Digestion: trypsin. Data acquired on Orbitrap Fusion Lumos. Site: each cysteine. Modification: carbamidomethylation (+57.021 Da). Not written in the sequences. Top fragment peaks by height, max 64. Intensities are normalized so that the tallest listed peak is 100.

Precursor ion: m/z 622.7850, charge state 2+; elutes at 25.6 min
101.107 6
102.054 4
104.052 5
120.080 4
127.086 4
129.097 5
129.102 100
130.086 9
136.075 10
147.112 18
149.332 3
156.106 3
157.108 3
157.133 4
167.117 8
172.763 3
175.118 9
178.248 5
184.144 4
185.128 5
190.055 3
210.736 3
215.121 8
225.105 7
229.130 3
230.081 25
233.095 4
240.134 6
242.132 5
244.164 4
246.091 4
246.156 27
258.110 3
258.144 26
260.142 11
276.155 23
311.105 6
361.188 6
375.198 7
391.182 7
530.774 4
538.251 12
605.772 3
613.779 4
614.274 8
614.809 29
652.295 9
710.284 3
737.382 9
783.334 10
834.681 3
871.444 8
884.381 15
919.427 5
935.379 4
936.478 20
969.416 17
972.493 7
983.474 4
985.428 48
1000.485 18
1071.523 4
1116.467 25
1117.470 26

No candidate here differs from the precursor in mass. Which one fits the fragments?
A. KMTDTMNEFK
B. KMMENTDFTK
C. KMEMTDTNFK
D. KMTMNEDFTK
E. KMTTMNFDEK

Option E. b and y ions with a match: 6 for A, 5 for B, 4 for C, 6 for D and 12 for E.

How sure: 0.99
Ions assigned: 129.102 y1-H2O, 985.428 y8, 1117.470 y9 M+1, 258.144 y2-H2O, 1116.467 y9, 276.155 y2, 147.112 y1, 969.416 b8, 884.381 y7, 538.251 y4, 260.142 b2, 783.334 y6, 652.295 y5, 130.086 y1-NH3, 614.274 precursor-NH3++, 391.182 y3, 101.107 a1, 361.188 b3, 104.052 immonium M, 242.132 b2-H2O, 102.054 immonium E, 613.779 precursor-H2O++, 120.080 immonium F
Another precursor seems to contribute: RGLVQGMEEAR [z=2] - 175.118 y1, 246.156 y2, 375.198 y3, 871.444 b8, 919.427 y8, 1000.485 b9, 1071.523 b10